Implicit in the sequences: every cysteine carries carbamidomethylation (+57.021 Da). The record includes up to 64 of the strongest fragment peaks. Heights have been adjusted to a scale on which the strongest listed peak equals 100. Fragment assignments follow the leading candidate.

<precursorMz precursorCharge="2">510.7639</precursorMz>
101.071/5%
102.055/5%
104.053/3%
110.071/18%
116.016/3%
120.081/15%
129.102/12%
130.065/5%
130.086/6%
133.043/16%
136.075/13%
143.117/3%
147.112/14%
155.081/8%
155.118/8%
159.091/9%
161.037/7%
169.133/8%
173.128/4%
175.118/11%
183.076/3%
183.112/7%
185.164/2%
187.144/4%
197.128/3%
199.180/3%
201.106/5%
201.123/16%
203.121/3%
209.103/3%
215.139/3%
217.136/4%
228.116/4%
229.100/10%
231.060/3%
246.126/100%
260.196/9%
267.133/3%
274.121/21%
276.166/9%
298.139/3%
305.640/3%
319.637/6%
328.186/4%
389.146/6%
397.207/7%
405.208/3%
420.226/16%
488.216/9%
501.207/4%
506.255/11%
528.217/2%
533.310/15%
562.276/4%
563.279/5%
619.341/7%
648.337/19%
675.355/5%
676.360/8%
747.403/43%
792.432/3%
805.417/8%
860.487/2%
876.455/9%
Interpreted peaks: 147.112 -> y(1), 260.196 -> y(2), 420.226 -> y(3), 533.310 -> y(4), 648.337 -> y(5), 747.403 -> y(6), 860.487 -> y(7), 274.121 -> b(2), 488.216 -> b(4), 129.102 -> y(1)-H2O, 130.086 -> y(1)-NH3, 133.043 -> a(1), 246.126 -> a(2), 328.186 -> int IVD, 389.146 -> int DIC
Hits:
* CIVDICLK, 0.99
Explained intensity: 49% | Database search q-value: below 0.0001 | Observed mass: 1019.513 Da | Order not fixed by the main ion series: none

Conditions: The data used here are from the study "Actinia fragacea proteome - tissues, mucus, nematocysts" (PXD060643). The sample analysed here came from Actinia fragacea. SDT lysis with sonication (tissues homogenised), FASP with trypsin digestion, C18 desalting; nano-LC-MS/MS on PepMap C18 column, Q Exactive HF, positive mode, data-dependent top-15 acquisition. Sample details: material: nematocysts; extract: SDT buffer protein extract, trypsin digest. The proteins had been digested by trypsin. The peptides were measured on Q Exactive HF.